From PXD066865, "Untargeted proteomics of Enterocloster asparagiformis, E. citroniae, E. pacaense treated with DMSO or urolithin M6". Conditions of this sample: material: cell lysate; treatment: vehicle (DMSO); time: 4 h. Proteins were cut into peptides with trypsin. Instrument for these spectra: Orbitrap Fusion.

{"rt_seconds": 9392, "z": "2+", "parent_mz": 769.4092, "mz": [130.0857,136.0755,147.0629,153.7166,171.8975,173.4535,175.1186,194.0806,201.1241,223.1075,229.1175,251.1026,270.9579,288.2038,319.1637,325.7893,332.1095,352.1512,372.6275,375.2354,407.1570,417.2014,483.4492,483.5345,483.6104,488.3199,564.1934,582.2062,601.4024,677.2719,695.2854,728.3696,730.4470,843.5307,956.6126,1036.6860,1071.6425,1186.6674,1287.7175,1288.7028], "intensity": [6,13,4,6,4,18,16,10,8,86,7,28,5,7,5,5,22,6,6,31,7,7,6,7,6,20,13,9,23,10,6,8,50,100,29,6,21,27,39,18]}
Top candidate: SYTDDIIELLSIR
Reliability: near certain
PTMs: none
Chemical formula: C68H112N16O24
Calculated mass: 1536.8035 Da
Matched intensity: 81%
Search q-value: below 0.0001
Neutral mass: 1536.804 Da
Residues the ladder does not order: S1-Y2
Peaks accounted for:
843.53	y7
223.11	a2
730.45	y6
1287.72	y11
375.24	y3
956.61	y8
251.10	b2
1186.67	y10
601.40	y5
332.11	internal TDD
1071.64	y9
488.32	y4
175.12	y1
136.08	immonium Y
564.19	b5-H2O
677.27	b6-H2O
582.21	b5
201.12	internal LS
229.12	internal DI
288.20	y2
695.29	b6
352.15	b3